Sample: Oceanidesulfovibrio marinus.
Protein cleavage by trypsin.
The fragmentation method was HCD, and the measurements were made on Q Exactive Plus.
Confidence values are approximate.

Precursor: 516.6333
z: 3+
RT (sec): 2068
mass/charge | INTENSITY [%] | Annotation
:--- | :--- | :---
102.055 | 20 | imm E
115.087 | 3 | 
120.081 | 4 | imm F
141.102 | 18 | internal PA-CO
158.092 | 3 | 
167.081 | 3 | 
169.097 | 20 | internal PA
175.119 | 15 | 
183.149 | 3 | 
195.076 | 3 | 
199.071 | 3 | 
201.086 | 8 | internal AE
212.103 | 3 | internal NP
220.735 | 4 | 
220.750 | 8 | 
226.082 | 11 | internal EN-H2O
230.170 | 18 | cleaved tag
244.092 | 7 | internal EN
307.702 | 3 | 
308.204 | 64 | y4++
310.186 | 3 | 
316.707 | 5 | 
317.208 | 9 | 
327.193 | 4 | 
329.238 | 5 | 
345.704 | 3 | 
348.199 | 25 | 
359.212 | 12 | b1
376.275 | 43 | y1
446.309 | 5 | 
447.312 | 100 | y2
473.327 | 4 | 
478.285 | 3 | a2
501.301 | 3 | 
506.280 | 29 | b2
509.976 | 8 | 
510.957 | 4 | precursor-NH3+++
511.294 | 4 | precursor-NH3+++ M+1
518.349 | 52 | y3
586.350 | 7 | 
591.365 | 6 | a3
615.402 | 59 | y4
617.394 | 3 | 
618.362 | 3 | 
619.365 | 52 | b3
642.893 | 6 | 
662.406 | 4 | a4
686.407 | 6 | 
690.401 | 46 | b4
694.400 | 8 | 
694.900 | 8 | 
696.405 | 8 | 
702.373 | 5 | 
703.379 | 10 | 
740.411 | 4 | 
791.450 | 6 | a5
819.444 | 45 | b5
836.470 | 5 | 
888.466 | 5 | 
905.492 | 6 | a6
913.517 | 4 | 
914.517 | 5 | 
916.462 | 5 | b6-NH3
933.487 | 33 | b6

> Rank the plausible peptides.
(tmt)-EFLAENPAAK(tmt) (99%)

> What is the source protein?
Glycine betaine/L-proline ABC transporter substrate-binding protein ProX (proX, A0A6P1ZF96), residues 277 to 286.

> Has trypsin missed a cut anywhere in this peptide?
No, none.

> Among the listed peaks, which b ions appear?
b1, b2, b3, b4, b5 and b6.

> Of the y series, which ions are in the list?
y1, y2, y3 and y4.